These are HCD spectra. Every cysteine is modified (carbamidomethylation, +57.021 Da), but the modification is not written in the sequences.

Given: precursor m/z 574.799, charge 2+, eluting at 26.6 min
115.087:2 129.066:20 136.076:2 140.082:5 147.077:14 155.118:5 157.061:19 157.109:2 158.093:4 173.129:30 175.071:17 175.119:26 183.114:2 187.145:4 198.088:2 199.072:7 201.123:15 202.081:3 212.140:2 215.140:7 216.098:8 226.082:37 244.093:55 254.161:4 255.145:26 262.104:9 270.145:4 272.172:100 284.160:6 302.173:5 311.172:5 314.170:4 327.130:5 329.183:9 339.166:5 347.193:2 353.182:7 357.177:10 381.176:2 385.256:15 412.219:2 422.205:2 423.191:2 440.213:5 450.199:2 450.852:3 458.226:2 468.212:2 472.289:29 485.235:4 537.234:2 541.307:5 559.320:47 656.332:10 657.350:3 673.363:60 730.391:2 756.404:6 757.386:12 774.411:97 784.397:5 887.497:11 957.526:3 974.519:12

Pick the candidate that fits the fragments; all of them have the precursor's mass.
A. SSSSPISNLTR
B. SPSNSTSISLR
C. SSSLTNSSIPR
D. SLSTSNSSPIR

It's C: SSSLTNSSIPR. b and y ion matches: 5 for A, 1 for B, 11 for C and 6 for D.

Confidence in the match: 0.99
Annotation:
147.077,a2
157.061,b2-H2O
157.109,y1-H2O
158.093,y1-NH3
173.129,int. SL-CO
175.071,b2
175.119,y1
183.114,int. SL-H2O
187.145,int. LT-CO
198.088,int. TN-H2O
201.123,int. SL
202.081,int. NS
215.140,int. LT
216.098,int. TN
244.093,b3-H2O
254.161,y2-H2O
255.145,y2-NH3
262.104,b3
272.172,y2
284.160,int. SLT-H2O
302.173,int. SLT
311.172,int. LTN-H2O
329.183,int. LTN
357.177,b4-H2O
385.256,y3
458.226,b5-H2O
472.289,y4
541.307,y5-H2O
559.320,y5
656.332,y6-NH3
673.363,y6
756.404,y7-H2O
757.386,y7-NH3
774.411,y7
887.497,y8
974.519,y9